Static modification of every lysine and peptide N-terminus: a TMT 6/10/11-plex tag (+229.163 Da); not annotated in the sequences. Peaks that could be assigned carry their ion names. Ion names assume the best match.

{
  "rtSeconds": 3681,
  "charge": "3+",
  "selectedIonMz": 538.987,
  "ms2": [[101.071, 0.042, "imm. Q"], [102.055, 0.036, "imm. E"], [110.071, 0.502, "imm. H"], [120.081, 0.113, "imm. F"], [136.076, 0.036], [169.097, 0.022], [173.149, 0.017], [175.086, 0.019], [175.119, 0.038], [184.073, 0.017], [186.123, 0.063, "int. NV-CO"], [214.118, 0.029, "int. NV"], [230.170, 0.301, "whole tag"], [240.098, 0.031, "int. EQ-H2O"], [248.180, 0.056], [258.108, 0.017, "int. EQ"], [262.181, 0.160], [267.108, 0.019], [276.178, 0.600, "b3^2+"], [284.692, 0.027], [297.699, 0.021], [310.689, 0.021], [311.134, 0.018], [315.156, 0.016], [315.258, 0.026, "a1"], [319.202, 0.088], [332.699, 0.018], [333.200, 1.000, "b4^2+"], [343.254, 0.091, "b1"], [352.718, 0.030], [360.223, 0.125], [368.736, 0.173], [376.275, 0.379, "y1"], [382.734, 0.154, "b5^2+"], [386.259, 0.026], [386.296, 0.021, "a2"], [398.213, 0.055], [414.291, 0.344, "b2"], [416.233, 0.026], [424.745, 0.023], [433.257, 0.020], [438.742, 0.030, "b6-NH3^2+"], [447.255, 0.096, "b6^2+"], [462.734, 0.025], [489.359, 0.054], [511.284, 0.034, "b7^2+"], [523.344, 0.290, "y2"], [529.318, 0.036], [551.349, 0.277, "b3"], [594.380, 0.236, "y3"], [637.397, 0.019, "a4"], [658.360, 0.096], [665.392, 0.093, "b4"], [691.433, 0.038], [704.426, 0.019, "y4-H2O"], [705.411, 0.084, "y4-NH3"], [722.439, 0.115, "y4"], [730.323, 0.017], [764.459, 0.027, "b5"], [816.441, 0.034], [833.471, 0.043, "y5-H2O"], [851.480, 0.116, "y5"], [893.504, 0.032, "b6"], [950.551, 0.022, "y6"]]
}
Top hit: IAHNVEQAFK (prob. 99%)
PTMs: only the fixed ones
Chemical formula: C68[13C]8H121N17[15N]2O19
Share of listed intensity explained: 79%
Backbone bonds with an ion: 9 of 9
Protein match: Putative GTPase (rab1b, Q9BHN1)
Position in protein: 154-163
Neutral mass: 1613.939 Da
Order taken from the database: none

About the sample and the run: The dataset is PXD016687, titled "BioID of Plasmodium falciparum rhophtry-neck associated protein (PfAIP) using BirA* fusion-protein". The sample derives from Plasmodium falciparum. The study characterises the rhoptry protein ARO and its interacting protein AIP in Plasmodium falciparum and their role in red blood cell invasion. Proximity biotinylation (DiQ-BioID) was used: parasites expressing PfAIP-2xFKBP-GFP and a mCherry-FRB-BirA* ligase were split into rapalog-treated and untreated cultures, biotinylated proteins were enriched and compared by TMT labelling. Sample details: material: schizont-infected erythrocytes; genotype: PfAIP-2xFKBP-GFP with mCherry-FRB-BirA* ligase; extract: streptavidin enrichment of biotinylated proteins; method: TMT labelling, nanoLC-MS/MS Q Exactive Plus, positive DDA; mixed samples: rapalog-treated and untreated. Enzyme used for proteolysis: trypsin.